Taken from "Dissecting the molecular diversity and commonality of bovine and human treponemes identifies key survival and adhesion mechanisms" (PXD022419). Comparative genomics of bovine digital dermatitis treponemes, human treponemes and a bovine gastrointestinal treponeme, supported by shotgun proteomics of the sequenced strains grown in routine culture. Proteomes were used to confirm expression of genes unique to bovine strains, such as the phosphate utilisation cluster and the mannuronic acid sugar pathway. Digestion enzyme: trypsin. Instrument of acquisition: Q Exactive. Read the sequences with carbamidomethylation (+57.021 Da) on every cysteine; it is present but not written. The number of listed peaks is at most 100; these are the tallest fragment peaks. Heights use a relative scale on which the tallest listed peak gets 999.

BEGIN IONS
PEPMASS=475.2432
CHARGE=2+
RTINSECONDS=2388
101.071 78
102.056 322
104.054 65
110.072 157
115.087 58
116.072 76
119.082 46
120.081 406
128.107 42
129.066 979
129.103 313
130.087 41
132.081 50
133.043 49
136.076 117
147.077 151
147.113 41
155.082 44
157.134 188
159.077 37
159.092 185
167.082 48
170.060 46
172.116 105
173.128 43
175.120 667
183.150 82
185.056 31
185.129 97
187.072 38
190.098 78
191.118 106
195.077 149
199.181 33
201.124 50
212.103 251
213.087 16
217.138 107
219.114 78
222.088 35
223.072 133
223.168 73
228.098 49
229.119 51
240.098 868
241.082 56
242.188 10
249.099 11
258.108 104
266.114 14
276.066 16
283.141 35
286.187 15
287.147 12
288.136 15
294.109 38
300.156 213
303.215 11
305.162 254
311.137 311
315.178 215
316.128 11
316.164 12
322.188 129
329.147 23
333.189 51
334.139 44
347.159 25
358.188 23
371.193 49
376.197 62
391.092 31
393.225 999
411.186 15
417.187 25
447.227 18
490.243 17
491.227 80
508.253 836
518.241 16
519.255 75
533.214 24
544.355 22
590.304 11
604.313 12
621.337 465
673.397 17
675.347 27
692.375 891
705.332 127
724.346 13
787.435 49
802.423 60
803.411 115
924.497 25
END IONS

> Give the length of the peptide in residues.
Its length is 8 residues.

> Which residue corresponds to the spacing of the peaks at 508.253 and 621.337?
Measured gap 113.084 versus residue mass 113.084: a match to leucine or isoleucine (L/I).

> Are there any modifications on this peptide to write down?
Modifications to report: none.

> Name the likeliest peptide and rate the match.
EQALDAFR (99%)

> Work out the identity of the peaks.
101.071 [imm. Q] | 102.056 [a1] | 120.081 [imm. F] | 157.134 [int. AL-CO] | 159.077 [int. DA-CO] | 175.120 [y1] | 185.129 [int. AL] | 187.072 [int. DA] | 191.118 [int. AF-CO] | 201.124 [int. LD-CO] | 219.114 [int. AF] | 229.119 [int. LD] | 240.098 [b2-H2O] | 241.082 [b2-NH3] | 258.108 [b2] | 300.156 [int. ALD] | 305.162 [y2-NH3] | 311.137 [b3-H2O] | 322.188 [y2] | 329.147 [b3] | 334.139 [int. DAF] | 371.193 [int. ALDA] | 376.197 [y3-NH3] | 393.225 [y3] | 447.227 [int. LDAF] | 490.243 [y4-H2O] | 491.227 [y4-NH3] | 508.253 [y4] | 604.313 [y5-NH3] | 621.337 [y5] | 675.347 [y6-NH3] | 692.375 [y6] | 802.423 [y7-H2O] | 803.411 [y7-NH3]

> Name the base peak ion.
What appears at m/z 393.225 is y3, namely the last 3 residues (AFR), charge 1+.

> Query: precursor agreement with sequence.
The computed m/z is 475.2405; the error is therefore +5.6 ppm.

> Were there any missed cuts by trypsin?
Missed cleavages: none.

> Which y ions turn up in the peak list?
y1, y2, y3, y4, y5 and y6.